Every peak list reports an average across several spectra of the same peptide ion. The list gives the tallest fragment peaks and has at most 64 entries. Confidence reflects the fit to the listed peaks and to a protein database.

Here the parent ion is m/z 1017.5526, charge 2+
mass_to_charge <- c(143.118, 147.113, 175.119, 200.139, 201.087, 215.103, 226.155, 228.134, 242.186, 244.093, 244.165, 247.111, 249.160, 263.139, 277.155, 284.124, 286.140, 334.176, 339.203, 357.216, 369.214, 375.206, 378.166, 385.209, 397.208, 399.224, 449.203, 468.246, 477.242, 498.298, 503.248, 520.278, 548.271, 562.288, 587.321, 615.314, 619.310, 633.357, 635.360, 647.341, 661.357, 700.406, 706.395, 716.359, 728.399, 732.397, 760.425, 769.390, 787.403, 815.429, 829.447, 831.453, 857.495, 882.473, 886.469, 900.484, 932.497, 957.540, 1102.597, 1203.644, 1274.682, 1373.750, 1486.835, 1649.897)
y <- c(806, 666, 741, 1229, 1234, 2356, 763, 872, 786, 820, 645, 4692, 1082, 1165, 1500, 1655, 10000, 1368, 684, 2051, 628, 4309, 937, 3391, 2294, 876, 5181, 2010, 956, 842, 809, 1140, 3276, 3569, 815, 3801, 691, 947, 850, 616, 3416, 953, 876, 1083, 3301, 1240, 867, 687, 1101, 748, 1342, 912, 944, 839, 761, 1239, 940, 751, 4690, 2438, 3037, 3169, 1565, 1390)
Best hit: VDAVYIVATPGEIAFIKPM
Estimated confidence: 99%
Modifications: none
Calculated monoisotopic mass: 2033.0907 Da
Protein: Penicillin-binding protein activator LpoA (lpoA, P45464)
Protein's organism: Escherichia coli
Stretches of unproven order: V1-D2, P10-I13, F15-I16, P18-M19
Labelled peaks: 215.103 b2; 226.155 internal KP; 242.186 internal IK; 247.111 y2; 249.160 internal YI-CO; 263.139 internal VY; 277.155 internal YI; 284.124 internal PGE; 286.140 b3; 334.176 internal AVY; 357.216 a4; 369.214 internal VATP; 375.206 y3; 385.209 b4; 397.208 internal PGEI; 449.203 internal DAVY; 468.246 internal PGEIA; 520.278 a5; 548.271 b5; 615.314 internal PGEIAF; 633.357 a6; 635.360 y5; 661.357 b6; 706.395 y6; 760.425 b7; 831.453 b8; 1102.597 y10; 1203.644 y11; 1274.682 y12; 1373.750 y13; 1486.835 y14; 1649.897 y15

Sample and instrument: Sample species: Escherichia coli. Fragmented by HCD.